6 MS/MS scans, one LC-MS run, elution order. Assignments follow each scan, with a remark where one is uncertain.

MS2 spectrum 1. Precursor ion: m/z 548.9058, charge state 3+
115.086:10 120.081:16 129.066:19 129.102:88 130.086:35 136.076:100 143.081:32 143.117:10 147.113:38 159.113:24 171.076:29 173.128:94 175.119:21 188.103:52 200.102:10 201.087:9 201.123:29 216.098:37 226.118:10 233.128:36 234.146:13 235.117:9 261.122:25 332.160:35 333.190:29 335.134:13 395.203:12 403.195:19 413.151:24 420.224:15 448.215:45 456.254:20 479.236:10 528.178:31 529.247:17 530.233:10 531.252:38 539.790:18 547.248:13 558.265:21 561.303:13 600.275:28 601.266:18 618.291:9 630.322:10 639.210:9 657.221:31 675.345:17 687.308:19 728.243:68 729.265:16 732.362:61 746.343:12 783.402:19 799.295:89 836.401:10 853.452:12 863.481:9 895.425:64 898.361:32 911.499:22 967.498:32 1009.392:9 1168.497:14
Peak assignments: -
Rank 1: unknown
Precursor neutral mass: 1643.696 Da

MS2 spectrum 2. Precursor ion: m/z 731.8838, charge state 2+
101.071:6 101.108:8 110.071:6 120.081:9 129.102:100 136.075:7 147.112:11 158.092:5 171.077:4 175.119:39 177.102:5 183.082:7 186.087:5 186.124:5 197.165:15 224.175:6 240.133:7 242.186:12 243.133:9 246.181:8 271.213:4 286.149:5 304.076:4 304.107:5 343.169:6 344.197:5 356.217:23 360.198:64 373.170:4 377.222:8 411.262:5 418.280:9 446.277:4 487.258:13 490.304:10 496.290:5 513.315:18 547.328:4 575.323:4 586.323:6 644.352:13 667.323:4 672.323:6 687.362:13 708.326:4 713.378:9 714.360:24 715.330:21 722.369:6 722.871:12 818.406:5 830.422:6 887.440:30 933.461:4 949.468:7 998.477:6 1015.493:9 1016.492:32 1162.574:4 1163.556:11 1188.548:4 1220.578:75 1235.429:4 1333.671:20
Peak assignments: -
Rank 1: unknown
Precursor neutral mass: 1461.753 Da
Part of the spectrum fits: KIGFEGGQMPLQR, charge 2, m/z 730.89; its peaks: 175.119 -> y1, 242.186 -> b2, 446.277 -> b4, 513.315 -> y4, 575.323 -> b5, 644.352 -> y5, 1015.493 -> y9, 1162.574 -> y10

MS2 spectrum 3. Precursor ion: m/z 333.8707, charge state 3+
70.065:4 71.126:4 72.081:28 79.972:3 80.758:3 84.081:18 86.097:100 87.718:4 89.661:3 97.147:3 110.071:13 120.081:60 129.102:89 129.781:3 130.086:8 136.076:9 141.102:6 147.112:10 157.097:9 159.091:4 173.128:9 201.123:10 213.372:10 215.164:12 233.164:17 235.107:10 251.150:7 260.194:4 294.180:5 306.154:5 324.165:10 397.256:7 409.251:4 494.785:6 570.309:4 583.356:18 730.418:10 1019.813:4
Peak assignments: 147.112 -> y1 +K, 260.194 -> y2 +L, 397.256 -> y3 +H, 583.356 -> y5 +SV, 730.418 -> y6 +F, 157.097 -> b2 +GV, 130.086 -> y1-NH3, 129.102 -> a2, 235.107 -> internal FS, 251.150 -> internal HL, 306.154 -> internal SVH-H2O, 324.165 -> internal SVH, 72.081 -> imm(V), 84.081 -> imm(K-NH3), 86.097 -> imm(L/I), 110.071 -> imm(H), 120.081 -> imm(F)
Rank 1: GVLFSVHLK [highly likely, 95%]
Error: -1.0 ppm | Cleavages seen: 6 of 8 | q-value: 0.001 | Precursor neutral mass: 998.590 Da

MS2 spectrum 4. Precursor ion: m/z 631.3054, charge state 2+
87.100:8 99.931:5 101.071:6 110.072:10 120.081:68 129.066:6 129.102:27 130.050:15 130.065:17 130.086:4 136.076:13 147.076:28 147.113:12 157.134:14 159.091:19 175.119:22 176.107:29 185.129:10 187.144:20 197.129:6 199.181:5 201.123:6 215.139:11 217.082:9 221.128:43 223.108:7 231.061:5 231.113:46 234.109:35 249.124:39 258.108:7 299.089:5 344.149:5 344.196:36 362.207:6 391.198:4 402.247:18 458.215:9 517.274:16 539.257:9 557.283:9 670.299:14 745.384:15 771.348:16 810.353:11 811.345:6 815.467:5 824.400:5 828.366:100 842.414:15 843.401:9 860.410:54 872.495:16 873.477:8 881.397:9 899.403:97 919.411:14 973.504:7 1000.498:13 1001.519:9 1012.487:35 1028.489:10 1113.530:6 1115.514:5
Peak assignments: 175.119 -> y1 +R, 539.257 -> y4 +NYS, 670.299 -> y5 +M, 771.348 -> y6 +T, 828.366 -> y7 +G, 899.403 -> y8 +A, 1012.487 -> y9 +I, 1113.530 -> y10 +T, 249.124 -> b2 +FT, 362.207 -> b3 +I, 810.353 -> y7-H2O, 811.345 -> y7-NH3, 881.397 -> y8-H2O, 231.113 -> b2-H2O, 344.196 -> b3-H2O, 221.128 -> a2, 101.071 -> internal AG-CO, 129.066 -> internal AG, 157.134 -> internal IA-CO, 185.129 -> internal IA, 187.144 -> internal TI-CO, 197.129 -> internal TI-H2O, 215.139 -> internal TI, 120.081 -> imm(F), 136.076 -> imm(Y)
Rank 1: FTIAGTMNYSR with an M+1 precursor [highly likely, 90%]
Cleavages seen: 8 of 10 | Precursor neutral mass: 1260.596 Da (M+1 peak)

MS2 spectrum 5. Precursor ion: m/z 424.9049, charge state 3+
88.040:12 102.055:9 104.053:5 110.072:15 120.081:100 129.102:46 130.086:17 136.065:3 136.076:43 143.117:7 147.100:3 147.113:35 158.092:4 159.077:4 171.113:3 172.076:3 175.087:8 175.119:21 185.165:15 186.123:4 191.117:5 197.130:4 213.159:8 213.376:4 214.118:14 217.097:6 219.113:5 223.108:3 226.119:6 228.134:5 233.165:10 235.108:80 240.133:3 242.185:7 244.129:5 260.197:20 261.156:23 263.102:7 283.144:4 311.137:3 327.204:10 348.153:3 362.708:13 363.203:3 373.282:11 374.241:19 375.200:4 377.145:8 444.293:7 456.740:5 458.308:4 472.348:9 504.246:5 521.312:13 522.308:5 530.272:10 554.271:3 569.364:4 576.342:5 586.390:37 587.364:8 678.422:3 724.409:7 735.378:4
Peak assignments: 147.113 -> y1 +K, 261.156 -> y2 +N, 374.241 -> y3 +L, 521.312 -> y4 +F, 242.185 -> b2 +LK, 129.102 -> y1-H2O, 130.086 -> y1-NH3, 244.129 -> y2-NH3, 735.378 -> b6-NH3, 102.055 -> imm(E), 120.081 -> imm(F), 136.076 -> imm(Y)
Rank 1: LKAFEYFLNK [highly likely, 85%] or none of these [less likely, 15%]
Error: +1.1 ppm | Cleavages seen: 5 of 9 | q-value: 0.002 | Precursor neutral mass: 1271.693 Da

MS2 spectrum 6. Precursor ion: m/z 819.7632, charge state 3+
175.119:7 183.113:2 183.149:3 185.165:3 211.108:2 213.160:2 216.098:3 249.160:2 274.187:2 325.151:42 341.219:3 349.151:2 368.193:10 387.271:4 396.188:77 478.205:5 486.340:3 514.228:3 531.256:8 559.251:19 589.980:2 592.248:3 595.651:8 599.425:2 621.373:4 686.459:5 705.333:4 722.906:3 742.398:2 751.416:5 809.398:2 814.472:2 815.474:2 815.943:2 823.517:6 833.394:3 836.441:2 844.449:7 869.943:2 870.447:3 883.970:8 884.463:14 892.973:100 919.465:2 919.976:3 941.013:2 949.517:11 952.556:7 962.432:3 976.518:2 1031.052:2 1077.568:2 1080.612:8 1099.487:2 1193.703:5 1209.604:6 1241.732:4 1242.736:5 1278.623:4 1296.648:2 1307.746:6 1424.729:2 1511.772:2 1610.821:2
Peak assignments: -
Rank 1: none found
Precursor neutral mass: 2456.268 Da

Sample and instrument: The sample was sourced from Maribacter sp. MAR_2009_72. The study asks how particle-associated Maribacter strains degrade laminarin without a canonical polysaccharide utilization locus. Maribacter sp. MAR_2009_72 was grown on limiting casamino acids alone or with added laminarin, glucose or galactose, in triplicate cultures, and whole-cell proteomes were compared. Enzyme: trypsin. How were the spectra acquired? On Q Exactive HF, using HCD.